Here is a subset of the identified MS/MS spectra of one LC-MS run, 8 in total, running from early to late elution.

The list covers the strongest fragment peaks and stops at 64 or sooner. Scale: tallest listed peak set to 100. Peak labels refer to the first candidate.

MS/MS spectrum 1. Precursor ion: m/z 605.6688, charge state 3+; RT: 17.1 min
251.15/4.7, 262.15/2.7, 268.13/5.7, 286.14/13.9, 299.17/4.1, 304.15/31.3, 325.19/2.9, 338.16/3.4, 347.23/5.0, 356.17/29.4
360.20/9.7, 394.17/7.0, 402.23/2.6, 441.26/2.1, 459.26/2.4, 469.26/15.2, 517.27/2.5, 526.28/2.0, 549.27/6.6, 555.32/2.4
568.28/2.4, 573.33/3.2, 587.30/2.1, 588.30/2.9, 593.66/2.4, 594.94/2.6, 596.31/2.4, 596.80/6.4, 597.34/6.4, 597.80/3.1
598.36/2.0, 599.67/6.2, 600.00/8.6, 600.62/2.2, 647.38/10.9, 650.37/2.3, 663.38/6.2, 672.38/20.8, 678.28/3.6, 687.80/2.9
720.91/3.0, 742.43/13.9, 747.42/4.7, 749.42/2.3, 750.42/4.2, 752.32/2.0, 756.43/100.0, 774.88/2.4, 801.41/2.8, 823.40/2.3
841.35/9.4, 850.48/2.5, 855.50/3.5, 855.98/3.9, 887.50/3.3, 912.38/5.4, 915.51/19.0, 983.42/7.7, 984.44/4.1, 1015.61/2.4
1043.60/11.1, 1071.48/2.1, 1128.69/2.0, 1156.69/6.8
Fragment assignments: 304.15 [y3+], 356.17 [b3+], 469.26 [b4+], 573.33 [b10++], 672.38 [b12++], 720.91 [b13++], 756.43 [b14++], 286.14 [y3-H2O+], 338.16 [b3-H2O+], 663.38 [b12-H2O++], 747.42 [b14-H2O++], 441.26 [a4+], 599.67 [prec-H2O+++], 251.15 [internal HL], 600.00 [prec-H2O+++ 13C]
Candidate sequences:
* AFHLKPRPPTPTPAPTS (prob. 90%)
Chemical formula: C84H131N23O22 | Precursor error: +0.4 ppm | Intensity explained: 53% | Bond coverage: 6 of 16 | Species: Myxococcus xanthus

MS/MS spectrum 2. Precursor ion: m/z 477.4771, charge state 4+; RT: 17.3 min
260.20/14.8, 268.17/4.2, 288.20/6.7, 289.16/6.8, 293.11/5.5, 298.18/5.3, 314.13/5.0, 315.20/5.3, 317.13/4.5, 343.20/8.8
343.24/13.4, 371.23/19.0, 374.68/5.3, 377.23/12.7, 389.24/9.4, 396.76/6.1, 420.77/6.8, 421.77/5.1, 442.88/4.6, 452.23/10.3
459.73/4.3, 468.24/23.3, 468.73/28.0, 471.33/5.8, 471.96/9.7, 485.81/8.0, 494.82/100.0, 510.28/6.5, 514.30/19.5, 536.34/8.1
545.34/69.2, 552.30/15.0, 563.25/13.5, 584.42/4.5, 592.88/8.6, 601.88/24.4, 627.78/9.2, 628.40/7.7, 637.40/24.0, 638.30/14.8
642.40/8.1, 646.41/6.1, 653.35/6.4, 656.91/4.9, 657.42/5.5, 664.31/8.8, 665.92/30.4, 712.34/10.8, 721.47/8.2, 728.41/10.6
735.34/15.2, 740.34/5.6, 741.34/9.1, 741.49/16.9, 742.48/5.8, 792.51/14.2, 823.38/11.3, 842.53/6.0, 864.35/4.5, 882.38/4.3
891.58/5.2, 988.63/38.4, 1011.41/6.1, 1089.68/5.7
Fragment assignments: 260.20 [y2+], 389.24 [y3+], 552.30 [y4+], 653.35 [y5+], 563.25 [b5+], 627.78 [b11++], 371.23 [y3-H2O+], 664.31 [y11-NH3++], 823.38 [y14-H2O++]
Candidate sequences:
* DKFGDYREGGETYEIK (prob. 90%)
Chemical formula: C84H123N21O30 | Precursor error: +2.5 ppm | Intensity explained: 13% | Bond coverage: 5 of 15 | Species: Myxococcus xanthus
Likely co-fragmented peptide: TGALTPVAHLKPVK (3+), giving 343.20 [b4+], 471.33 [y4+], 584.42 [y5+], 721.47 [y6+], 792.51 [y7+], 891.58 [y8+], 988.63 [y9+], 1089.68 [y10+]

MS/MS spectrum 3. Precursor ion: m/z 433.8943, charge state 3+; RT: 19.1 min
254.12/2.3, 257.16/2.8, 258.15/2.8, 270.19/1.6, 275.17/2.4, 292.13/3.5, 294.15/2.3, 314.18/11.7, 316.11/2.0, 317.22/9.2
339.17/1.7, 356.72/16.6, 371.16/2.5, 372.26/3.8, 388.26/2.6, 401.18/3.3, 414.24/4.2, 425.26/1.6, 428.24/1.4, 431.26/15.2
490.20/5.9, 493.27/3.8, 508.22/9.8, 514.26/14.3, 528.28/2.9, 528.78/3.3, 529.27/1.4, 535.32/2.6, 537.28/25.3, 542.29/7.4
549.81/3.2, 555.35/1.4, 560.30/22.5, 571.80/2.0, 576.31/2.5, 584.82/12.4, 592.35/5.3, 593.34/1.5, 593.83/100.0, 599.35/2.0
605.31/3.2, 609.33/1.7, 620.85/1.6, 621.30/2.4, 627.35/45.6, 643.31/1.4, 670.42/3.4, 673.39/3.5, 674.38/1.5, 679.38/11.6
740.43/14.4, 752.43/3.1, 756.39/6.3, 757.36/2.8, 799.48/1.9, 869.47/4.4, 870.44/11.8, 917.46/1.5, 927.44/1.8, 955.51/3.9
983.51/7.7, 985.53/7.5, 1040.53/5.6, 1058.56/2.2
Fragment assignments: 275.17 [y2+], 388.26 [y3+], 535.32 [y4+], 592.35 [y5+], 679.38 [y6+], 508.22 [b5+], 621.30 [b6+], 257.16 [y2-H2O+], 258.15 [y2-NH3+], 490.20 [b5-H2O+]
Candidate sequences:
* HPGESISGFIQK (prob. 90%)
Chemical formula: C58H90N16O18 | Precursor error: -0.6 ppm | Intensity explained: 10% | Bond coverage: 6 of 11 | Species: Myxococcus xanthus

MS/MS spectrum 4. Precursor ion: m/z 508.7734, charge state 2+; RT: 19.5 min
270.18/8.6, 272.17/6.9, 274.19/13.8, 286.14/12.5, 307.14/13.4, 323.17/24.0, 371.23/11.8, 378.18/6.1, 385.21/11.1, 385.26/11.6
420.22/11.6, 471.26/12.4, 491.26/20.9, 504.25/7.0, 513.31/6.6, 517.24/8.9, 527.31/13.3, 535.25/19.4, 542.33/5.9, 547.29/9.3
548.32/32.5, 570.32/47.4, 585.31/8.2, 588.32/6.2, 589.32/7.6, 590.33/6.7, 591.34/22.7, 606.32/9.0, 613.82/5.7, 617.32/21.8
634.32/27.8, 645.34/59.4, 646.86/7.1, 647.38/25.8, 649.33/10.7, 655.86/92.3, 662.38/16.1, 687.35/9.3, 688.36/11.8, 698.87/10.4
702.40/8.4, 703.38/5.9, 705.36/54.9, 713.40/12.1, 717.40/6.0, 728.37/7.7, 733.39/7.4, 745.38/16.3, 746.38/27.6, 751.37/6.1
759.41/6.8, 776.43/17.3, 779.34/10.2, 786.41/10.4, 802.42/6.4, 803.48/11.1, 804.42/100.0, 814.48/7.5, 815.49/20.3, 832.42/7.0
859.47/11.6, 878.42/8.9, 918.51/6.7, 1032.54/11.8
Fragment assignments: 274.19 [y2+], 504.25 [y4+], 617.32 [y5+], 745.38 [y6+], 513.31 [b5+], 728.37 [y6-NH3+], 471.26 [y8-H2O++]
Candidate sequences:
* GTLQLDDVR (prob. 90%)
Chemical formula: C42H73N13O16 | Precursor error: +2.4 ppm | Intensity explained: 8% | Bond coverage: 4 of 8 | Species: Myxococcus xanthus

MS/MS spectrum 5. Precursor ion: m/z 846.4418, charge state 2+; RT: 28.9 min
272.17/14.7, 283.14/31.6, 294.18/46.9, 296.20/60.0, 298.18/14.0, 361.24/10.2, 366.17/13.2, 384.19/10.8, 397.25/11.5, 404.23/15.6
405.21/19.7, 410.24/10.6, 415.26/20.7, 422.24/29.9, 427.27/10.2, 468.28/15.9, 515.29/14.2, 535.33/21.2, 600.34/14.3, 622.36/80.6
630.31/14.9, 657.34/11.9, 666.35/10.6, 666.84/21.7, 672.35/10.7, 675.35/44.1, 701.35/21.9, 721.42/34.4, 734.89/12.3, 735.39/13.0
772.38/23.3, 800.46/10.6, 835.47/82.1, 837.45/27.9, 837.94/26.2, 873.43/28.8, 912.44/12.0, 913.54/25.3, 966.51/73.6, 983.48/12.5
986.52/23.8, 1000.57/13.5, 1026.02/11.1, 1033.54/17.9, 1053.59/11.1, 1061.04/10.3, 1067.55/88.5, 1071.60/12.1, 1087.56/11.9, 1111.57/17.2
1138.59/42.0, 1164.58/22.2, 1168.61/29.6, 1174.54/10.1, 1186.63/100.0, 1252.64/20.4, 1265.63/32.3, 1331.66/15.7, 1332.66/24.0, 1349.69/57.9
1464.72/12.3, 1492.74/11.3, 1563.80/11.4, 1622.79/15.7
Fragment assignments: 361.24 [y3+], 1033.54 [y9+], 1164.58 [y10+], 1265.63 [y11+], 1492.74 [y13+], 1563.80 [y14+], 427.27 [b4+], 1331.66 [b12+], 410.24 [b4-NH3+], 837.45 [prec-H2O++], 837.94 [prec-NH3++], 1332.66 [b12+ 13C]
Candidate sequences:
* KANLTMAEELTELTK (prob. 90%)
Chemical formula: C72H126N18O26S | Precursor error: -7.1 ppm | Intensity explained: 14% | Bond coverage: 6 of 14 | Species: Myxococcus xanthus
Likely co-fragmented peptide: VTLTAADKLSADPNATMNVSLQFK (3+), giving 294.18 [y2+], 415.26 [b4+], 422.24 [y3+], 535.33 [y4+], 622.36 [y5+], 672.35 [b7+], 721.42 [y6+], 800.46 [b8+], 835.47 [y7+], 913.54 [b9+], 966.51 [y8+], 1000.57 [b10+], 1067.55 [y9+], 1071.60 [b11+], 1138.59 [y10+], 1186.63 [b12+], 1252.64 [y11+], 1349.69 [y12+], 1464.72 [y13+], 1622.79 [y15+]

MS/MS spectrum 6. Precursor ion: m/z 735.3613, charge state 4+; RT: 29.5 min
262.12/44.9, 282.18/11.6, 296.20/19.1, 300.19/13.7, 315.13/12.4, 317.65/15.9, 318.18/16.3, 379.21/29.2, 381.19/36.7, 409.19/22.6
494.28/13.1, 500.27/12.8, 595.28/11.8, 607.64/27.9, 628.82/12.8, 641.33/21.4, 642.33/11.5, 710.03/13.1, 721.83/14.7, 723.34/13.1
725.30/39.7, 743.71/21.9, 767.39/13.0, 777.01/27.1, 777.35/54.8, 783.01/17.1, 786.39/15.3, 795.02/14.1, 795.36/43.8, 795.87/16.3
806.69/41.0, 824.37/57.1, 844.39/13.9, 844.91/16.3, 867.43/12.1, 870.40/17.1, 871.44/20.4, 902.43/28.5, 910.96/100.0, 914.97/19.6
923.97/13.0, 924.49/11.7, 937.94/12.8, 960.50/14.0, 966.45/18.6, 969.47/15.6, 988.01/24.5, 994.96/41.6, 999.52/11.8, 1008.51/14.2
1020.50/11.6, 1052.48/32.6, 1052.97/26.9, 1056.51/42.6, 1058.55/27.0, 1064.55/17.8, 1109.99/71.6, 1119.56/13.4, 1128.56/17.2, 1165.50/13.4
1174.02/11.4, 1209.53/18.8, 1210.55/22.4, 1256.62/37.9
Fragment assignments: 1128.56 [y10+], 1256.62 [y11+], 628.82 [y11++], 786.39 [y14++], 871.44 [y16++], 914.97 [y17++], 1064.55 [y20++], 710.03 [y20+++], 743.71 [y21+++], 767.39 [y22+++]
Candidate sequences:
* FTFDQATGELSGLVSEKPTSAHAM(ox)IER (prob. 90%)
Chemical formula: C127H200N34O44S | Precursor error: -0.6 ppm | Intensity explained: 13% | Bond coverage: 8 of 26 | Species: Myxococcus xanthus
Likely co-fragmented peptide: GFGFIAQDDGGADVFC(cam)HHTAIQTDGFR (4+), giving 262.12 [b3+], 379.21 [y3+], 409.19 [b4+], 595.28 [y5+], 723.34 [y6+], 1008.51 [y9+]

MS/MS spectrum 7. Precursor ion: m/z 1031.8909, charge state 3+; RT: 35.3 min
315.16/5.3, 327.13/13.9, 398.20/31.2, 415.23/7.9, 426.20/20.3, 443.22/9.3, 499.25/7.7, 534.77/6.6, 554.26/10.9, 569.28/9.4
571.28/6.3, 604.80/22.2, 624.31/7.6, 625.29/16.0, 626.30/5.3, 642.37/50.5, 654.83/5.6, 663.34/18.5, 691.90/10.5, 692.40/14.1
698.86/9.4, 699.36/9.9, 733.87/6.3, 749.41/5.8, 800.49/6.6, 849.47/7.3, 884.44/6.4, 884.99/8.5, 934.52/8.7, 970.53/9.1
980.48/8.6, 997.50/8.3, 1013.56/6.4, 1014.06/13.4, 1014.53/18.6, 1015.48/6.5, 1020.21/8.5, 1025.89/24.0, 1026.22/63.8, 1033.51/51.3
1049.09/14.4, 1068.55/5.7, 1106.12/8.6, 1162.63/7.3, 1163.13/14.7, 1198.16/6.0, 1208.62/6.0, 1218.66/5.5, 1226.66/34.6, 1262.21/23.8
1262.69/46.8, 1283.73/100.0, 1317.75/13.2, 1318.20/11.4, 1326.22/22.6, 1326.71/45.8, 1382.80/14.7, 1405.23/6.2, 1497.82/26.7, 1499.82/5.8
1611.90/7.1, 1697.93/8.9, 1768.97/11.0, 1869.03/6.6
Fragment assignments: 800.49 [y7+], 1283.73 [y12+], 642.37 [y12++], 1382.80 [y13+], 691.90 [y13++], 1497.82 [y14+], 749.41 [y14++], 1697.93 [y16+], 849.47 [y16++], 1768.97 [y17+], 884.99 [y17++], 934.52 [y18++], 1013.56 [y20++], 1049.09 [y21++], 1162.63 [y23++], 1198.16 [y24++], 1226.66 [y25++], 1326.22 [y27++], 443.22 [b5+], 571.28 [b6+], 997.50 [b11+], 1068.55 [b12+], 327.13 [b4-NH3+], 426.20 [b5-NH3+], 554.26 [b6-NH3+], 624.31 [b7-H2O+], 625.29 [b7-NH3+], 980.48 [b11-NH3+], 415.23 [a5+], 1025.89 [prec-H2O+++], 1026.22 [prec-NH3+++], 315.16 [internal GTGV], 692.40 [y13++ 13C], 1014.06 [y20++ 13C], 1163.13 [y23++ 13C], 1326.71 [y27++ 13C]
Candidate sequences:
* QGTGVQAGANLASAVASIDVPTGEVGLKDIVR (prob. 90%)
Chemical formula: C132H225N39O46 | Precursor error: +1.4 ppm | Intensity explained: 63% | Bond coverage: 14 of 31 | Species: Myxococcus xanthus

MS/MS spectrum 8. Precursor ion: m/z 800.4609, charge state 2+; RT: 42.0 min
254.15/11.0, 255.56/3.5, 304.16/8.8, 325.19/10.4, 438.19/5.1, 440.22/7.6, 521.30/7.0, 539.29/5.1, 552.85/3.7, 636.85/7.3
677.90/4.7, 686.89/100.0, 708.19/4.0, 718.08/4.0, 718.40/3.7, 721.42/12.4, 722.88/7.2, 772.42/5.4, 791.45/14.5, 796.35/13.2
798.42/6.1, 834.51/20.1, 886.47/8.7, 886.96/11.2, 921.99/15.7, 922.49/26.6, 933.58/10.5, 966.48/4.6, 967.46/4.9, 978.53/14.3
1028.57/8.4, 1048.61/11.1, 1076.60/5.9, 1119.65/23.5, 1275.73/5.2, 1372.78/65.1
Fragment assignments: 521.30 [y5+], 721.42 [y7+], 834.51 [y8+], 933.58 [y9+], 1048.61 [y10+], 1119.65 [y11+], 1275.73 [y13+], 1372.78 [y14+], 686.89 [y14++], 325.19 [b3+], 677.90 [y14-H2O++], 791.45 [prec-H2O++], 254.15 [internal VPG], 440.22 [internal PGVAD], 539.29 [internal PGVADV]
Candidate sequences:
* QVPGVADVLSLGGFLK (prob. 99%)
Chemical formula: C74H122N18O21 | Precursor error: +2.5 ppm | Intensity explained: 64% | Bond coverage: 8 of 15 | Species: Myxococcus xanthus

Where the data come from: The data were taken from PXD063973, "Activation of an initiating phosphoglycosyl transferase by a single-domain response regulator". The sample was sourced from Myxococcus xanthus DK 1622. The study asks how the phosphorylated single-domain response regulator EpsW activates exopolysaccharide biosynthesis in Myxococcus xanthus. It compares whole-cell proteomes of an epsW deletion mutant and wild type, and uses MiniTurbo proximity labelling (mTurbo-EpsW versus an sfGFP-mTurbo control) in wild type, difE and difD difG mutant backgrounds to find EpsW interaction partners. Recorded for this sample: strain: DK1622 background; material: cells. Enzyme: trypsin. Instrument: Orbitrap Exploris 480, HCD.